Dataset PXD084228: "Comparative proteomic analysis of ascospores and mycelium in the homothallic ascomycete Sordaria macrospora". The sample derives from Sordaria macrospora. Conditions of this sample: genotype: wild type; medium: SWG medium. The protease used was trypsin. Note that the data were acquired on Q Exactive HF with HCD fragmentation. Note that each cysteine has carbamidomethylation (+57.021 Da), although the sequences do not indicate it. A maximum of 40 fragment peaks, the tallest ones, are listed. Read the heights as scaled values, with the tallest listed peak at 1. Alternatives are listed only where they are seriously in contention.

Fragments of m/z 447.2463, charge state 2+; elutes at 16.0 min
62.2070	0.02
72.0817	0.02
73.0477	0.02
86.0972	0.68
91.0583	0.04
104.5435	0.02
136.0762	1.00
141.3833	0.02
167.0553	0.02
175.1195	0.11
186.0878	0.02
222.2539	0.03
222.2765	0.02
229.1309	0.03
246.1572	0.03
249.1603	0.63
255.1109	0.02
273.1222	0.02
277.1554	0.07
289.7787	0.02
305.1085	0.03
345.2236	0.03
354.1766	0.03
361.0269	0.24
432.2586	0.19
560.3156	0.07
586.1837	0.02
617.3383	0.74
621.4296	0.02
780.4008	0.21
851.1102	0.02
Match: LYGQSVAR
Reliability: very strong
Formula: C39H64N12O12
Calculated mass: 892.4767 Da
Precursor error: +1.5 ppm
Backbone bonds with an ion: 7 of 7
Protein: Rab GDP dissociation inhibitor (SMACR_01701, A0A8S9A132)
Protein positions: 223-230
Taxon: Sordaria macrospora
Precursor neutral mass: 892.478 Da
Peak identities: 72.0817 (imm. V), 86.0972 (imm. L/I), 136.0762 (imm. Y), 175.1195 (y1), 186.0878 (internal-GQ), 229.1309 (y2-NH3), 246.1572 (y2), 249.1603 (a2), 255.1109 (internal-GQS-H2O), 273.1222 (internal-GQS), 277.1554 (b2), 345.2236 (y3), 432.2586 (y4), 560.3156 (y5), 617.3383 (y6), 780.4008 (y7)